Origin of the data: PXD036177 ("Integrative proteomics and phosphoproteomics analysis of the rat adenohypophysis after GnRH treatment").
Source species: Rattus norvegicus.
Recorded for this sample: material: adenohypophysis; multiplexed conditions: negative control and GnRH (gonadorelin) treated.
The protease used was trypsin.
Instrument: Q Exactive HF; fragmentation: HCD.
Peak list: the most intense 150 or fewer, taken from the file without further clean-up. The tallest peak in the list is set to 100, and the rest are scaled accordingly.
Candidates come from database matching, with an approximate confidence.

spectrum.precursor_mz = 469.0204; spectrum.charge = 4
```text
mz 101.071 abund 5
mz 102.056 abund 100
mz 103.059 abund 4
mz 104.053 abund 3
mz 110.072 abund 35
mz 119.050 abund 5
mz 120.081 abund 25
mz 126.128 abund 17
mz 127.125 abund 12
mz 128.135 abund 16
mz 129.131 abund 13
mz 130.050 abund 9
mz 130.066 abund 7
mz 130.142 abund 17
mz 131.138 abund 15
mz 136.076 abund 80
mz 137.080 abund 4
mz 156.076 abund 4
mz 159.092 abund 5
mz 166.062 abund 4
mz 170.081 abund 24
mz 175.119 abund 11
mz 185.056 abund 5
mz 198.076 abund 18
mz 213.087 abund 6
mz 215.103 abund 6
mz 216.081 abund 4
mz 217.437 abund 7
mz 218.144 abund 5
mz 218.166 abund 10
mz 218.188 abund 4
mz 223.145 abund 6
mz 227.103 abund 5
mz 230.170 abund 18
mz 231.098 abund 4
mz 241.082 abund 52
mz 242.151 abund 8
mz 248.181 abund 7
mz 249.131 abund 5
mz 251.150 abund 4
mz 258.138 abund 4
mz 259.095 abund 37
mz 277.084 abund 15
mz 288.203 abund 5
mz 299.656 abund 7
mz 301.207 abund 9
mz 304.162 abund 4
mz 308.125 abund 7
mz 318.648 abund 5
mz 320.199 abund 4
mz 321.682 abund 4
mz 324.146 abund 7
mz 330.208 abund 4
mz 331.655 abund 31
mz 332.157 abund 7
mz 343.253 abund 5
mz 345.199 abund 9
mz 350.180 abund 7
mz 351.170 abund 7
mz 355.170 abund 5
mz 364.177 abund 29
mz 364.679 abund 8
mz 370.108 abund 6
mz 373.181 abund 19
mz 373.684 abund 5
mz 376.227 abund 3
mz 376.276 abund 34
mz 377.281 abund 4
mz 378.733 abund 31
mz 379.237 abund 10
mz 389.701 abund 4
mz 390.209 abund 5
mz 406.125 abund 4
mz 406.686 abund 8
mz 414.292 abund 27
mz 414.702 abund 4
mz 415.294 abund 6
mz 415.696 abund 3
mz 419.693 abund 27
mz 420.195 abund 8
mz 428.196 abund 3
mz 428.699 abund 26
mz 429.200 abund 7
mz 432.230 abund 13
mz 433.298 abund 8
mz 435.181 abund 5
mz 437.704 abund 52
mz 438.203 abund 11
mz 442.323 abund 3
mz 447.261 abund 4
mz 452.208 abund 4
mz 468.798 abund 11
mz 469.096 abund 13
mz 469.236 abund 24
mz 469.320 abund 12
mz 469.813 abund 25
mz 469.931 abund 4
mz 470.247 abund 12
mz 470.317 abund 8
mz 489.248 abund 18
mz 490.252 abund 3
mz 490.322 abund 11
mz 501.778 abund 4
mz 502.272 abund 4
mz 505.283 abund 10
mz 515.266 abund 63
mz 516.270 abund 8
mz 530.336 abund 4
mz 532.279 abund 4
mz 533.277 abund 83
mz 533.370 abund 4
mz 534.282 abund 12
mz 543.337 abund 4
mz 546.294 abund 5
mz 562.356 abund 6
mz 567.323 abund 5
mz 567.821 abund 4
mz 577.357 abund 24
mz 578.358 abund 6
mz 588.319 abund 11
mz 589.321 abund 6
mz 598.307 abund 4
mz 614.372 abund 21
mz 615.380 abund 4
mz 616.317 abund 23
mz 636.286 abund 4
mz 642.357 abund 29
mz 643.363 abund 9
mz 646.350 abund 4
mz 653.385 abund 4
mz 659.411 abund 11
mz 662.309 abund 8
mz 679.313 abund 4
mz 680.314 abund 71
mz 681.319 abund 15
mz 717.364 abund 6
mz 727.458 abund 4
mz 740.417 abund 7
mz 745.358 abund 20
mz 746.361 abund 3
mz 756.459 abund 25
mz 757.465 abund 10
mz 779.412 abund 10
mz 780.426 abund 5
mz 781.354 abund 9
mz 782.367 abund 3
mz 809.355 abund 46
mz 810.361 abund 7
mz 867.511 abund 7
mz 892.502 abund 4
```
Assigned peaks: y1 at 175.12, y2 at 288.20, y5 at 642.36, y5^2 at 321.68, y6 at 779.41, y6^2 at 390.21, y7 at 892.50, y9^2 at 567.32, b1 at 301.21, b2 at 414.29, b3 at 577.36, b4 at 740.42, y8-H2O^2 at 501.78, y8-NH3^2 at 502.27, imm Q at 101.07, imm E at 102.06, imm H at 110.07, imm Y at 136.08, intact tag at 230.17, reporter at 126.13, reporter at 127.13, reporter at 128.14, reporter at 129.13, reporter at 130.14, reporter at 131.14, imm E isotope at 103.06, imm Y isotope at 137.08, b2 isotope at 415.29, y9^2 isotope at 567.82, b3 isotope at 578.36, y5 isotope at 643.36
Best candidate: [TMT6plex]-ALYYLQIHPQELR
Estimated probability: 0.99
Competing matches: -
Chemical formula: C85[13C]4H138N21[15N]O22
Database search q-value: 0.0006
Protein: DNA damage-binding protein 1 (Ddb1, Q9ESW0)
Residues: 515-527
Order not fixed by the main ion series: L5-Q6, P9-E11